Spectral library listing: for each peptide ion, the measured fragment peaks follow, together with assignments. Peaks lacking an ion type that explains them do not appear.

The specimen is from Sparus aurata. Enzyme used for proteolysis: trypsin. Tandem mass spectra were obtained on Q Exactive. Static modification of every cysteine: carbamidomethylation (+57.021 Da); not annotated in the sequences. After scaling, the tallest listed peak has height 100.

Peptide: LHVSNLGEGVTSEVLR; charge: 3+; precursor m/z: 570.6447
175.118 39 y1
244.092 9 internal GEG
251.149 22 b2
288.202 7 y2
315.164 6 internal SNL
350.217 18 b3
387.269 14 y3
516.313 15 y4
533.281 7 b5-H2O
551.290 19 b5
603.343 39 y5
646.364 9 b6-H2O
653.322 6 b13-H2O^2
664.375 20 b6
704.390 100 y6
721.394 13 b7
803.456 8 y7
850.436 8 b8
860.480 24 y8
907.458 28 b9
Posterior probability: 99%

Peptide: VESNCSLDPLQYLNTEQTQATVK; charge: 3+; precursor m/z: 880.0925
201.122 43 a2
229.117 35 b2
246.180 14 y2
326.169 11 internal LDP
339.201 65 internal PLQ
347.226 25 y3
362.111 12 internal SNC
418.263 30 y4
454.227 20 internal DPLQ
476.178 15 internal CSLD
502.263 13 internal PLQY
546.321 19 y5
590.220 20 b5
647.369 33 y6
677.250 18 b6
775.426 38 y7
888.340 11 b8-NH3
904.468 43 y8
905.362 66 b8
1005.516 49 y9
1101.549 24 y10-H2O
1102.537 40 y10-NH3
1115.497 19 b10
1119.557 100 y10
1214.635 14 y11-H2O
1232.644 36 y11
1243.555 22 b11
1378.682 16 y12-NH3
1395.706 32 y12
Posterior probability: 99%

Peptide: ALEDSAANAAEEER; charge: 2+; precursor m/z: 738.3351
102.055 24 immonium E
143.081 9 internal AA
157.133 100 a2
159.076 9 internal SA
175.118 44 y1
185.128 59 b2
215.138 8 internal LE-CO
243.133 7 internal LE
304.160 18 y2
314.169 9 b3
345.139 8 internal DSAA
358.159 9 internal LED
433.202 13 y3
516.226 8 b5
562.243 13 y4
633.280 30 y5
704.317 39 y6
818.358 61 y7
889.396 71 y8
960.432 42 y9
1047.465 48 y10
1162.492 45 y11
1291.530 27 y12
Posterior probability: 99%

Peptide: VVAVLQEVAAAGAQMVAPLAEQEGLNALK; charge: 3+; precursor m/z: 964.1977
199.143 17 b2
200.102 15 internal AAG
268.164 11 internal VAP
270.180 23 b3
282.180 16 internal APL
299.170 11 internal LNA
300.154 16 internal EVA
357.174 11 internal QEV
369.248 15 b4
371.191 11 internal LQE
383.263 12 internal VAVL
445.274 12 y4
615.380 12 y6
641.851 20 y12^2
739.432 17 b7
909.538 15 b9
980.576 18 b10
1001.523 16 y9
1051.609 13 b11
1072.558 19 y10
1261.674 19 y25^2
1282.696 100 y12
1353.733 41 y13
1452.805 14 y14
Posterior probability: 99%